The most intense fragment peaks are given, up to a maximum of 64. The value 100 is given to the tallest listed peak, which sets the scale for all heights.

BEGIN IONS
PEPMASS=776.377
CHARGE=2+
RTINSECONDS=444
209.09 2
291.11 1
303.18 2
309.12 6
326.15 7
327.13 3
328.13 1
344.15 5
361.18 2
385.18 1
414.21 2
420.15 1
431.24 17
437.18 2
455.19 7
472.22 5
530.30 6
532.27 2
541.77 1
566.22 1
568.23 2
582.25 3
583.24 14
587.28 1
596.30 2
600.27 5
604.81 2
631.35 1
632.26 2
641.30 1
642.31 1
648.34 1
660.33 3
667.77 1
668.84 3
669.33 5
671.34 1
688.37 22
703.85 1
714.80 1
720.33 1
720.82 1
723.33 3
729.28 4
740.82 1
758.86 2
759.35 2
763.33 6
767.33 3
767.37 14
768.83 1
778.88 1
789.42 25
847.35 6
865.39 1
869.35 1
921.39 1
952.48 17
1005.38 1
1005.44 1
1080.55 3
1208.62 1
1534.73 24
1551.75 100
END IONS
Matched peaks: y2 = 303.18, b3-18 = 326.15, b3-17 = 327.13, b3 = 344.15, y3-17 = 414.21, y3 = 431.24, b4-17 = 455.19, b4 = 472.22, y4 = 530.30, y9-17(2+) = 532.27, b5-18 = 582.25, b5-17 = 583.24, y10-17(2+) = 596.30, b5 = 600.27, y10(2+) = 604.81, y5 = 631.35, y11-17(2+) = 660.33, y11(2+) = 668.84, y6-17 = 671.34, y6 = 688.37, y12-17(2+) = 703.85, b6 = 763.33, prec-18(2+) = 767.37, y7 = 789.42, b7-17 = 847.35, b8 = 921.39, y8 = 952.48, b9-17 = 1005.44, y9 = 1080.55, y10 = 1208.62, prec = 1551.75
Peptide: QSQQQYTGTVQQR
Estimated confidence: firm
PTMs: none
Molecular formula: C63H102N22O24
Calculated mass: 1550.7437 Da
Cleavages seen: 10 of 12
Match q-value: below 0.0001
Order not fixed by the main ion series: Q1-S2, Q12-R13

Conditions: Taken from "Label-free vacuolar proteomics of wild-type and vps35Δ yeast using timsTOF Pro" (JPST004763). Sample organism: Saccharomyces cerevisiae. Vacuoles were isolated from wild-type and vps35 deletion Saccharomyces cerevisiae grown to stationary phase and analysed by label-free proteomics. The aim was to identify retromer cargoes that accumulate in vacuoles when the retromer subunit Vps35 is missing. The sample: strain: BY4741; material: isolated vacuoles; genotype: vps35 deletion; time: stationary phase. Digestion of the proteins employed trypsin. The peptides were measured on timsTOF Pro.